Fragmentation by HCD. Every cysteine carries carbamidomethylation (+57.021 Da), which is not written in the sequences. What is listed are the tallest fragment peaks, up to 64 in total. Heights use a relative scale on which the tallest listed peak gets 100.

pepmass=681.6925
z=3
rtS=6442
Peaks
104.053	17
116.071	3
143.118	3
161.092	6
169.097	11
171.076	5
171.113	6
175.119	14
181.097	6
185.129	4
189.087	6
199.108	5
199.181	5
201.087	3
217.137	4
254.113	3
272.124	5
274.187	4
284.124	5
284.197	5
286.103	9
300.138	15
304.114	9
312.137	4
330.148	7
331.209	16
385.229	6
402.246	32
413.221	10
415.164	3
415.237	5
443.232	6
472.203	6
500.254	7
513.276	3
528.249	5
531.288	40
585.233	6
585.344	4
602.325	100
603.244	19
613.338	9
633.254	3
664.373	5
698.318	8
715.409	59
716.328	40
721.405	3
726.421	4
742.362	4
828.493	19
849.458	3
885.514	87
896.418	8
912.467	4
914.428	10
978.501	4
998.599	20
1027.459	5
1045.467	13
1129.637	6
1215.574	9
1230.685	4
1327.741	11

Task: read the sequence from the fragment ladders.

Neutral mass 2042.056 Da (precursor m/z 681.6925, 3+).

Take water plus a proton (19.018) as the start and read the y series from the C-terminus:
y1 175.119: +156.101 = R
y2 274.187: +99.068 = V
y3 331.209: +57.022 = G
y4 402.246: +71.037 = A
y5 531.288: +129.042 = E
y6 602.325: +71.037 = A
y7 715.409: +113.084 = L/I
y8 828.493: +113.084 = L/I
y9 885.514: +57.021 = G
y10 998.599: +113.085 = L/I
y11 1129.637: +131.038 = M
y12 1230.685: +101.048 = T
y13 1327.741: +97.056 = P
Between the last y ion and the whole peptide (MH+): 715.32 = a gap, not read here

b ladder, starting at 1.007 for a proton, read from the N-terminus:
b2 189.087: +188.080 = maybe G + M, or S + T; order not shown
b3 304.114: +115.027 = D
b5 472.203: +168.089 = maybe A + P; order not shown
b6 603.244: +131.041 = M
b7 716.328: +113.084 = L/I
b9 914.428: +198.100 = maybe P + T; order not shown
b10 1045.467: +131.039 = M
b12 1215.574: +170.107 = maybe A + V, or G + L/I; order not shown

Result: [188.080]D[168.089]MLPTMLGLLAEAGVR, incomplete where a mass is shown. Any L could be I.

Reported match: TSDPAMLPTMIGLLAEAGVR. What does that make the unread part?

TS weighs 188.080, for the gap of 188.080.
PA weighs 168.090, for the gap of 168.089.
Total: 2042.054 Da calculated, 2042.056 Da from the precursor.

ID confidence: 99%
Peak annotations:
104.053 immonium M
143.118 int. IG-CO
161.092 a_2
169.097 int. PA
171.076 b_2-H2O
171.113 int. IG
175.119 y_1
181.097 int. PT-H2O
185.129 int. LA
189.087 b_2
199.108 int. PT
201.087 int. AE
254.113 int. AEA-H2O
272.124 int. AEA
274.187 y_2
284.124 int. DPA
284.197 int. IGL
286.103 b_3-H2O
300.138 int. PAM
304.114 b_3
312.137 int. PTM-H2O
330.148 int. PTM
331.209 y_3
402.246 y_4
413.221 int. PAML
415.164 int. DPAM
415.237 int. MIGL
443.232 int. MLPT
472.203 b_5
500.254 int. PTMIG
513.276 y_5-H2O
531.288 y_5
585.233 b_6-H2O
602.325 y_6
603.244 b_6
613.338 int. PTMIGL
664.373 y_13(2+)
698.318 b_7-H2O
715.409 y_7
716.328 b_7
828.493 y_8
885.514 y_9
896.418 b_9-H2O
914.428 b_9
998.599 y_10
1027.459 b_10-H2O
1045.467 b_10
1129.637 y_11
1215.574 b_12
1230.685 y_12
1327.741 y_13